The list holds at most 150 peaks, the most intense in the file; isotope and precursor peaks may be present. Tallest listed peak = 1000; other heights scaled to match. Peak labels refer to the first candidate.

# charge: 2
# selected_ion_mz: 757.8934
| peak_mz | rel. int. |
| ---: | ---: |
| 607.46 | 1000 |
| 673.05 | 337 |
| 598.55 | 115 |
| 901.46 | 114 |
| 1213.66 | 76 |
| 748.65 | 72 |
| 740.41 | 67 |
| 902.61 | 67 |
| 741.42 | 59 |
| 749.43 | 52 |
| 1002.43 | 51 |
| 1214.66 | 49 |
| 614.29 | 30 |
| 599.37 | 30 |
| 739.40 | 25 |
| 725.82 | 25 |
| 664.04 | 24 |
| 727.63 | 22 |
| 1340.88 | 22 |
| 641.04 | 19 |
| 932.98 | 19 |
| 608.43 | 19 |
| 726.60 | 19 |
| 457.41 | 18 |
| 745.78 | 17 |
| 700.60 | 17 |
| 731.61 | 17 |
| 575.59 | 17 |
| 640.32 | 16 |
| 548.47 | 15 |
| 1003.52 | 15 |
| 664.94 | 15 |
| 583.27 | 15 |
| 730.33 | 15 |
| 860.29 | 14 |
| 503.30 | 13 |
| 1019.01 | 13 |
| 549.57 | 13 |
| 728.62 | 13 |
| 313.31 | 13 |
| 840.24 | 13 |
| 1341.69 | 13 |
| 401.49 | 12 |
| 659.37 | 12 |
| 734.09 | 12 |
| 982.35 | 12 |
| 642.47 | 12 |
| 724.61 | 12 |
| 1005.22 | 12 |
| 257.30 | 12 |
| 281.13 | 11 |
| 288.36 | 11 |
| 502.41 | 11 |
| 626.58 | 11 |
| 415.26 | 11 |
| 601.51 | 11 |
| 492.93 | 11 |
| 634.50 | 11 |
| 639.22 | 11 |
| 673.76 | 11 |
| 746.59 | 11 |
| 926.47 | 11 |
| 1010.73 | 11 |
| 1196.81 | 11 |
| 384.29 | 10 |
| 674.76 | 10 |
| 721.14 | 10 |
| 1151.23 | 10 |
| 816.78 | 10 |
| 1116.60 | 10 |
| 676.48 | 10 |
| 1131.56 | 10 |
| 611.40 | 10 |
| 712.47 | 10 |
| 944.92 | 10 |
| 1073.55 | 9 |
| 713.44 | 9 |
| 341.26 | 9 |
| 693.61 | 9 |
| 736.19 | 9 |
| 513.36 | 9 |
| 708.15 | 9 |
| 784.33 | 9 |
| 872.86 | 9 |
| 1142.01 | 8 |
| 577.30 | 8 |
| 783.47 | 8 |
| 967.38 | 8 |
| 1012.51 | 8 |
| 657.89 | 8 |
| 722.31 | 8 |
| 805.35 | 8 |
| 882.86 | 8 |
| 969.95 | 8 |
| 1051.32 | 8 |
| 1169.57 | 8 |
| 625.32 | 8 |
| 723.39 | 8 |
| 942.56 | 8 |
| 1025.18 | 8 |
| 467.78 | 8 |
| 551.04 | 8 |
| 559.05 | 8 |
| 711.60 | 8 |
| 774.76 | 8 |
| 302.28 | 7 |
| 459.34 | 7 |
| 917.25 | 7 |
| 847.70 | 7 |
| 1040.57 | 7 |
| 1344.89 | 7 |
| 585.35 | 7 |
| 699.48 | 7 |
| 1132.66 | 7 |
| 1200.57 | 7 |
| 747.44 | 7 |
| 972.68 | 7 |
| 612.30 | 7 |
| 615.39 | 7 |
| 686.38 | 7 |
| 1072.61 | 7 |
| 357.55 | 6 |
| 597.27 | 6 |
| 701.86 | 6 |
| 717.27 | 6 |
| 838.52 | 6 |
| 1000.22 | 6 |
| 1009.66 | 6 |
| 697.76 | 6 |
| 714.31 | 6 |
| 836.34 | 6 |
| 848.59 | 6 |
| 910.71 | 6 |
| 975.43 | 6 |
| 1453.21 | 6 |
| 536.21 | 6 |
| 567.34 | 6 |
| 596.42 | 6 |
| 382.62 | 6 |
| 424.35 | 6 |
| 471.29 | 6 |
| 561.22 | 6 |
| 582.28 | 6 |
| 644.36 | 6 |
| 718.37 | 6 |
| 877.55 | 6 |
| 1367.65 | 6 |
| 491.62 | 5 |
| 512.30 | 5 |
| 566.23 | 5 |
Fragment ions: 901.46 = y7, 1002.43 = y8 +T, 1213.66 = y10 +PN, 607.46 = y10++, 673.05 = y11++ +M, 614.29 = b6, 598.55 = y10-H2O++, 664.04 = y11-H2O++, 615.39 = b6 M+1, 902.61 = y7 M+1, 1003.52 = y8 M+1, 1214.66 = y10 M+1
Candidate sequences:
* AVMPNTPQQM(+15.99)LLR 0.99
PTMs: oxidation on M10; Elemental formula: C64H111N19O19S2; Calculated monoisotopic mass: 1513.7745 Da; Mass error: -1.5 ppm; Matched intensity: 54%; Backbone bonds with an ion: 4 of 12; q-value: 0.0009; Measured neutral mass: 1513.772 Da; Stretches of unproven order: A1-V2, P4-N5, P7-R13

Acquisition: The study's record names Bathymodiolus thermophilus and Bathymodiolus azoricus. Sample conditions: material: gill tissue. The protease used was trypsin. Fragment tolerance: 0.5 m/z.